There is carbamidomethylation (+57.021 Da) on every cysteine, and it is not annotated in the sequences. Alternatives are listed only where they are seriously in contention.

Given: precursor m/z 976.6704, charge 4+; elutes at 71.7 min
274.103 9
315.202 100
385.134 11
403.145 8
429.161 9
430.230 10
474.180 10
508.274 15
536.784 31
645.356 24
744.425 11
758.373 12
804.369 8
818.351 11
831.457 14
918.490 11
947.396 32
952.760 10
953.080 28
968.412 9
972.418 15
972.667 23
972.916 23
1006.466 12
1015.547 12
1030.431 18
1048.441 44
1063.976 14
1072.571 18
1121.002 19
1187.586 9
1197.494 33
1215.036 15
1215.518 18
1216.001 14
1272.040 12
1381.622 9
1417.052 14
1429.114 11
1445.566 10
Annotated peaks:
* 274.103 = b3
* 315.202 = y3
* 385.134 = b4-H2O
* 403.145 = b4
* 430.230 = y4
* 474.180 = b5
* 508.274 = y10++
* 536.784 = y11++
* 645.356 = y6
* 744.425 = y7
* 818.351 = b8
* 831.457 = y8
* 918.490 = y9
* 947.396 = b9
* 972.418 = p-NH3++++
* 972.667 = p-NH3++++ isotope
* 972.916 = p-NH3++++ 2nd isotope
* 1006.466 = y20++
* 1015.547 = y10
* 1030.431 = b10-H2O
* 1048.441 = b10
* 1063.976 = y21++
* 1072.571 = y11
* 1121.002 = y22++
* 1187.586 = y12
* 1215.036 = y24++
* 1272.040 = y25++
Call: DASEASKEETPSENGMNN(deam)GDHEVASEDGPSSVSKDPAK (confidence 95%)
Mods: deamidation on N18
Molecular formula: C155H243N45O71S
Bonds covered: 20 of 37
Measured neutral mass: 3902.652 Da

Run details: The proteins had been digested by trypsin. Mass spectrometer: Q Exactive.